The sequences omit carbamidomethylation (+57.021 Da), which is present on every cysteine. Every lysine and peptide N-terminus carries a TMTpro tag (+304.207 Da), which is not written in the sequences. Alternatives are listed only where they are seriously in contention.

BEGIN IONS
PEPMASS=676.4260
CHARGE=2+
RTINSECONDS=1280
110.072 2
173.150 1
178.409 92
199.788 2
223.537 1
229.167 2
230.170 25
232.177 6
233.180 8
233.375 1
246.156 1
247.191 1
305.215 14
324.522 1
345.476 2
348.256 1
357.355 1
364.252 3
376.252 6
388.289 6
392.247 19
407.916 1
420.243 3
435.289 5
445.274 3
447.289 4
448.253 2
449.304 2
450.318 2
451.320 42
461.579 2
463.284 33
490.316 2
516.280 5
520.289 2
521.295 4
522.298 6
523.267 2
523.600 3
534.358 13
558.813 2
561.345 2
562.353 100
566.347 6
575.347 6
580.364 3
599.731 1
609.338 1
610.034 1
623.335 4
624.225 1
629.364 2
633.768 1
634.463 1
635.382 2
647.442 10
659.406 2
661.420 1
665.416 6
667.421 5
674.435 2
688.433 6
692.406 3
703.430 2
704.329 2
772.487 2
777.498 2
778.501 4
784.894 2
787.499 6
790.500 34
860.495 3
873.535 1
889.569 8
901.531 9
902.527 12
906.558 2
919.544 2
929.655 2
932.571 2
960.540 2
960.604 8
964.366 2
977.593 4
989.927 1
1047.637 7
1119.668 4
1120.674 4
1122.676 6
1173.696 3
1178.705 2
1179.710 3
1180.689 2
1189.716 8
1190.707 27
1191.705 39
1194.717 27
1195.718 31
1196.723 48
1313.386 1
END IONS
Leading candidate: SAVIPEK
Confidence: medium, 80%
Competing matches: anything else, very low, 20%
Ions assigned: 451.320 (y1); 580.364 (y2); 790.500 (y4); 889.569 (y5); 960.604 (y6); 392.247 (b1); 463.284 (b2); 562.353 (b3); 772.487 (b5); 901.531 (b6); 659.406 (y3-H2O); 445.274 (b2-H2O); 364.252 (a1); 435.289 (a2); 534.358 (a3); 873.535 (a6); 667.421 (p-H2O^2+); 305.215 (tag ion)

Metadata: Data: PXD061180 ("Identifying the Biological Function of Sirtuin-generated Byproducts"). Sample organism: Homo sapiens. Sample conditions: strain: HCT116; material: cell lysate; extract: soluble fraction after 48-58 °C heat gradient; multiplexed treatments: water control, O-acetyl-ADP-ribose, ADP-ribose, nicotinamide, NAD, AMP (1 mM each). The protease used was trypsin. The mass spectrometer used was Orbitrap Fusion Lumos, with HCD as the fragmentation method.